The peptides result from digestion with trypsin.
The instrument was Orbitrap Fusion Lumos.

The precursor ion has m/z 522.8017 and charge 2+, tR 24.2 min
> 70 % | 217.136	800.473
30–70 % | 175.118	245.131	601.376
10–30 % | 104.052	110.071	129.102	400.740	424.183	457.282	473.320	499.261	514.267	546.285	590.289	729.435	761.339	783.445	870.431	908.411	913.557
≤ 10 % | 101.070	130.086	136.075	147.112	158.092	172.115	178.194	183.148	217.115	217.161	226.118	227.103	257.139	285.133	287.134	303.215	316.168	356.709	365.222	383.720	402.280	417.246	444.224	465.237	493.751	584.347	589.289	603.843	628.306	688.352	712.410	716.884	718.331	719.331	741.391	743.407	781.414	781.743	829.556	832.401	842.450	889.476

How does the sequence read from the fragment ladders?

Converting the precursor at m/z 522.8017 (2+) to neutral mass gives 1043.589 Da.

y-ion ladder, read starting at the C-terminus, from H2O plus a proton (19.018):
y1 175.118: +156.100 = R
y2 303.215: +128.097 = K
y3 402.280: +99.065 = V
y4 473.320: +71.040 = A
y5 601.376: +128.056 = Q
y6 729.435: +128.059 = Q
y7 800.473: +71.038 = A
y8 913.557: +113.084 = L/I
Gap from the last y ion to MH+: 131.04 = M

Series: b; read from: N-terminus; start: a proton (1.007):
b2 245.131: +244.124 = possibly F + P, or L/I + M (order not shown)
b3 316.168: +71.037 = A
b4 444.224: +128.056 = Q

Answer: the peptide is MLAQQAVKR, with calculated mass 1043.591 Da. Telling L from I takes more than these masses.

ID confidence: 99%
Ions assigned: {"y7": 800.473, "a2": 217.136, "y1": 175.118, "b2": 245.131, "y5": 601.376, "y7++": 400.740, "y6": 729.435, "y4": 473.320, "y8++": 457.282, "y8": 913.557, "y7-NH3": 783.445, "immonium M": 104.052, "b3": 316.168, "y6++": 365.222, "y6-NH3++": 356.709, "y3": 402.280, "y2": 303.215, "y6-NH3": 712.410, "y5-NH3": 584.347, "immonium Q": 101.070, "b4": 444.224, "y1-NH3": 158.092}